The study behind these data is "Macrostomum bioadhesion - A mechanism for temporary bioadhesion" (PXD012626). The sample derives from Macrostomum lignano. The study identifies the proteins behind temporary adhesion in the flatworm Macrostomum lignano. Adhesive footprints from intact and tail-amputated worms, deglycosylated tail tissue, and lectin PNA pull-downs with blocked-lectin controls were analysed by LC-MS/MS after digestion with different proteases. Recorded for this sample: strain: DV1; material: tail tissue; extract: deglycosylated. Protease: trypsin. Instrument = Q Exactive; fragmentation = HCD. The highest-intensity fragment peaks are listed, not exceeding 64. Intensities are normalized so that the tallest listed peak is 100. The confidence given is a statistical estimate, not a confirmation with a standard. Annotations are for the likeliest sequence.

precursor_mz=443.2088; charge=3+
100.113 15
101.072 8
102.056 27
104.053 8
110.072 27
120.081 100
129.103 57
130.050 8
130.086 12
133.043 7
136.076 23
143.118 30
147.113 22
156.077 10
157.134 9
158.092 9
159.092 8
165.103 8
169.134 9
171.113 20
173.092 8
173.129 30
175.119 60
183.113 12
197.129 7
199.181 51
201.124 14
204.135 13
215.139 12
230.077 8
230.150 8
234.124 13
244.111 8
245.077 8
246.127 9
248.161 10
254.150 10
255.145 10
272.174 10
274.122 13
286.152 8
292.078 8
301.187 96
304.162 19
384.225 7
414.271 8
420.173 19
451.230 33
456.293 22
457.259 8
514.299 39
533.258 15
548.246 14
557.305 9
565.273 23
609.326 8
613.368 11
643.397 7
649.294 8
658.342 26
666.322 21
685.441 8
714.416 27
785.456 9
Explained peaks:
- y1, 175.119
- y2, 304.162
- y3, 451.230
- y4, 565.273
- y5, 666.322
- b3, 420.173
- b4, 533.258
- y1-17, 158.092
- y2-18, 286.152
- y4-17, 548.246
- y5-17, 649.294
- imm(E), 102.056
- imm(M), 104.053
- imm(F), 120.081
- imm(C(cam)), 133.043
First choice: KMC[Carbamidomethyl]LETNFER
Confidence: secure, 99%
PTMs: carbamidomethylation on C3; Chemical formula: C55H90N16O18S2; Monoisotopic mass: 1326.6060 Da; Matched intensity: 31%; Bonds covered: 7 of 9; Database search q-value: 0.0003; Stretches of unproven order: K1-C3